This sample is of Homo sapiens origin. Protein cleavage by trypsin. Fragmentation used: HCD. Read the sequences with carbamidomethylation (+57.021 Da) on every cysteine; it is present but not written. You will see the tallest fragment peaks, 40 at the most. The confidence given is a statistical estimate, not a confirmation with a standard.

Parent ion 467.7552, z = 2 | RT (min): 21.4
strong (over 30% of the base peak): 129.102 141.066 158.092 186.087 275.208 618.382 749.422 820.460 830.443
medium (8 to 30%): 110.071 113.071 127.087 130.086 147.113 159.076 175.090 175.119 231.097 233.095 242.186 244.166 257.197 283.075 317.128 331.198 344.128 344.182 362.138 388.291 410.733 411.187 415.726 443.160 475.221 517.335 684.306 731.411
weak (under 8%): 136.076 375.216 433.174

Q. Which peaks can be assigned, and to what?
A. 129.10 = y1-H2O | 130.09 = y1-NH3 | 147.11 = y1 | 158.09 = a2 | 186.09 = b2 | 231.10 = int TE | 233.10 = int MT | 242.19 = int LK | 257.20 = y2-H2O | 275.21 = y2 | 317.13 = b3 | 344.13 = int MTE-H2O | 344.18 = int TEL | 362.14 = int MTE | 375.22 = y6^2+ | 388.29 = y3 | 410.73 = y7^2+ | 433.17 = int AMTE | 475.22 = int MTEL | 517.34 = y4 | 618.38 = y5 | 731.41 = y6-H2O | 749.42 = y6 | 820.46 = y7

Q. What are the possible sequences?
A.
- NAMTELKK - 99%

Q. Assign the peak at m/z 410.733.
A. The peak at m/z 410.733 comes from y7^2+, that is, the last 7 residues (AMTELKK), charge 2+.